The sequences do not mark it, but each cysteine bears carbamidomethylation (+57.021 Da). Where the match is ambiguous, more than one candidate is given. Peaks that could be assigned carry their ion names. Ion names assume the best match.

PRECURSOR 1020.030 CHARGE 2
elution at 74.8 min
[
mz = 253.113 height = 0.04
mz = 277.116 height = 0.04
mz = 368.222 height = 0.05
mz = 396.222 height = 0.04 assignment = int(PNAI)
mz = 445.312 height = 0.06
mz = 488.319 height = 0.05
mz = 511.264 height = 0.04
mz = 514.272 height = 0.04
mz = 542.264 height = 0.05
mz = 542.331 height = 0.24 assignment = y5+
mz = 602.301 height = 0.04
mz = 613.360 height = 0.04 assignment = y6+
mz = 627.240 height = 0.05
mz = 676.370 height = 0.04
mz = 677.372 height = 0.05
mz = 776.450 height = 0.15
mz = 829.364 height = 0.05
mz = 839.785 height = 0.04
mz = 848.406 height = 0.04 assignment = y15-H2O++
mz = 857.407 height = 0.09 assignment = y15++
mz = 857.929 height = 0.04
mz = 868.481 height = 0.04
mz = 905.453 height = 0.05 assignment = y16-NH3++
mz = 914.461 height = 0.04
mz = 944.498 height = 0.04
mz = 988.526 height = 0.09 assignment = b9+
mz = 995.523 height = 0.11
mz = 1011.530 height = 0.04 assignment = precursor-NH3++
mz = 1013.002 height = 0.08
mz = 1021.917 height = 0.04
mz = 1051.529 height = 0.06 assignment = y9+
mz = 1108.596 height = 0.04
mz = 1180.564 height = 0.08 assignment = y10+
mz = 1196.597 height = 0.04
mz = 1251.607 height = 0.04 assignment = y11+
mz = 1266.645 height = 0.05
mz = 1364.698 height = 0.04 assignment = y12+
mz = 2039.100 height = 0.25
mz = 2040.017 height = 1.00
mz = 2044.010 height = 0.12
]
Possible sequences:
1) IVIFSDLAEQM[+15.9949]YAPNAIK [strong, 90%]
Molecular formula: C93H147N21O28S
Calculated monoisotopic mass: 2038.0445 Da
Cleavages seen: 7 of 17
Precursor neutral mass: 2038.045 Da
Order taken from the database: I1-I3, F4-D6, Q10-Y12, P14-K18

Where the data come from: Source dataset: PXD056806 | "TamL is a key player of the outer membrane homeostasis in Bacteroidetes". Sampled organism(s): Flavobacterium johnsoniae. Sample conditions: medium: CYE medium. The proteins underwent trypsin digestion. Spectra from timsTOF Pro.